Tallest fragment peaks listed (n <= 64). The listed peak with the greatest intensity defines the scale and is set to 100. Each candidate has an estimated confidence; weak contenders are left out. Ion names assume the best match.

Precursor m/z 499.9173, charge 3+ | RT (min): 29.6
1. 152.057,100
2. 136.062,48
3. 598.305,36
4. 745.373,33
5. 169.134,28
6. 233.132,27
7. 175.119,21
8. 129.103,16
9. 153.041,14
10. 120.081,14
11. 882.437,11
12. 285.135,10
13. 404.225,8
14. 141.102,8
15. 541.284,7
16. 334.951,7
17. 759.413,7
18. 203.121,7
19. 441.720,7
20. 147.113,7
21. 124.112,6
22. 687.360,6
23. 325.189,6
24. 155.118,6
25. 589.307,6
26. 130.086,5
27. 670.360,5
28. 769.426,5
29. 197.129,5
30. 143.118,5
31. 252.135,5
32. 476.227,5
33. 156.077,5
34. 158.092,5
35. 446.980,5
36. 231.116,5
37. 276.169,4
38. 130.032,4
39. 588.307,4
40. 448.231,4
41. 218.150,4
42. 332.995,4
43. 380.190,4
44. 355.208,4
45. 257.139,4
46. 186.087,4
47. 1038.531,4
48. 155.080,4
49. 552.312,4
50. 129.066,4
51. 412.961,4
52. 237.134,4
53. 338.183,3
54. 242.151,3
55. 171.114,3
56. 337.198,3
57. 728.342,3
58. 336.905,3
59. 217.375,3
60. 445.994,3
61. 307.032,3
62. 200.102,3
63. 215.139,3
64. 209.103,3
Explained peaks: y5 at 598.305 | y6 at 745.373 | a2 at 233.132 | y1 at 175.119 | immonium F at 120.081 | y7 at 882.437 | y3 at 404.225 | y4 at 541.284 | y7^2 at 441.720 | b3-64 at 325.189 | b2-64 at 197.129 | y1-17 at 158.092 | y2 at 276.169 | y9 at 1038.531 | b6-64 at 552.312 | y6-17 at 728.342
Peptide matches:
- M(+15.99)LQAGVHFGHQTR (0.99)
Molecular formula: C64H100N22O18S
Theoretical neutral mass: 1496.7307 Da
Mass error: -0.4 ppm
Explained intensity: 33%
Bond coverage: 8 of 12
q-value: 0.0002
From protein: Small ribosomal subunit protein uS2 (rpsB, B4F2D3)
Species: Proteus mirabilis

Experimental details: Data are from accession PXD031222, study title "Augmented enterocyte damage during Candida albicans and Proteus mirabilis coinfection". Organisms in this study: Candida albicans and Proteus mirabilis HI4320. Sample conditions: strain: HI4320; medium: KBM cell culture medium; treatment: none (unconditioned medium); time: 5 h. Proteins were proteolysed with trypsin. Mass spectrometer: Q Exactive HF.